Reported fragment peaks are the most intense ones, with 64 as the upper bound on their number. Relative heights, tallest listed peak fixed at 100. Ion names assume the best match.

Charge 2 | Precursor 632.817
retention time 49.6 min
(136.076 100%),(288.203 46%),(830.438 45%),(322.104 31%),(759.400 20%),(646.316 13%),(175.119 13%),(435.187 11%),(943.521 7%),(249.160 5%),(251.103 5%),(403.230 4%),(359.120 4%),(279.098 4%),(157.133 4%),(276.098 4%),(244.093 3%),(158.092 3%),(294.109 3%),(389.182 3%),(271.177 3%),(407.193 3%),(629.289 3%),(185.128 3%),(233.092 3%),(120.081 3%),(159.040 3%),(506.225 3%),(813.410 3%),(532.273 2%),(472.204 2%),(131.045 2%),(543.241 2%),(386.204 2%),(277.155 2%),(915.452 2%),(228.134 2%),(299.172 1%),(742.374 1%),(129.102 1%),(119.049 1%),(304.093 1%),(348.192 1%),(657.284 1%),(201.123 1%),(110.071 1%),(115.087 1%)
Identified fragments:
131.045,a(1)
136.076,immonium Y
157.133,int(IA-CO)
158.092,y(1)-NH3
159.040,b(1)
175.119,y(1)
185.128,int(IA)
228.134,int(LN)
244.093,int(NE)
249.160,int(YI-CO)
271.177,y(2)-NH3
277.155,int(YI)
288.203,y(2)
294.109,a(2)
299.172,int(ALN)
304.093,b(2)-H2O
322.104,b(2)
348.192,int(YIA)
359.120,int(NED)
386.204,y(3)-NH3
403.230,y(3)
407.193,a(3)
435.187,b(3)
472.204,int(LNED)
506.225,b(4)
532.273,y(4)
629.289,y(5)-NH3
646.316,y(5)
742.374,y(6)-NH3
759.400,y(6)
813.410,y(7)-NH3
830.438,y(7)
943.521,y(8)
Top hit: [Carbamyl]-DYIALNEDLR 98%
Share of listed intensity explained: 92% | Bond coverage: 9 of 9 | Stretches of unproven order: none

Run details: organism=Homo sapiens. Conditions of this sample: clinical group: histologically normal; time: adult; material: CD4+ T cells; extract: basic reversed-phase peptide fractionation; method: basic reversed-phase fractionation, LTQ Orbitrap Velos; fraction: 20. The digestion used trypsin. These are HCD spectra.